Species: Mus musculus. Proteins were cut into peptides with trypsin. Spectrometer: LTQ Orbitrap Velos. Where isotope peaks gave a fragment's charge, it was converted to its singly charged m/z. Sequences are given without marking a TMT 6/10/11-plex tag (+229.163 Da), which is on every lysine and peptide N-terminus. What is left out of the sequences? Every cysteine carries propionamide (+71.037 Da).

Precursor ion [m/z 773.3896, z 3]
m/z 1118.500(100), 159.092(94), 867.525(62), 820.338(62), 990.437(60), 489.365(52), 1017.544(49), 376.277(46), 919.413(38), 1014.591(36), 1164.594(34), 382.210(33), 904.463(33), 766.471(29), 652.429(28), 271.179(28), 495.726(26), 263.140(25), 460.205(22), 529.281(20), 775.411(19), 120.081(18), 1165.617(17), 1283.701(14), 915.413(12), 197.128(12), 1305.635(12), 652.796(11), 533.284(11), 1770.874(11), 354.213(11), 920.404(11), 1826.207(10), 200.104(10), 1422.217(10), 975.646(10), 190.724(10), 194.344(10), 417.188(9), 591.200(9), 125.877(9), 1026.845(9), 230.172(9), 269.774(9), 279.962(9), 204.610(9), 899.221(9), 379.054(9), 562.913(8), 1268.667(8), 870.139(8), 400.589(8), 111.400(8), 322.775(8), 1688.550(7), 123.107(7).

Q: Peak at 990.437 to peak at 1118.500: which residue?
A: The match is glutamine (Q): gap 128.063, residue mass 128.059.

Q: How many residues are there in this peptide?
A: Number of residues: 15.

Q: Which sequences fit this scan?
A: DCGDEVAQWFTNYLK
Estimated probability: 0.99

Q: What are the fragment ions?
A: 376.277 y1, 489.365 y2, 652.429 y3, 766.471 y4, 867.525 y5, 1014.591 y6, 820.338 b5, 919.413 b6, 990.437 b7, 1118.500 b8, 200.104 internal AQ, 120.081 F immonium, 159.092 W immonium, 230.172 tag ion

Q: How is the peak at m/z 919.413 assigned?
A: Peak m/z 919.413 -> b6: the first 6 residues (DCGDEV), charge 1+.

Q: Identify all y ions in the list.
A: y1, y2, y3, y4, y5 and y6.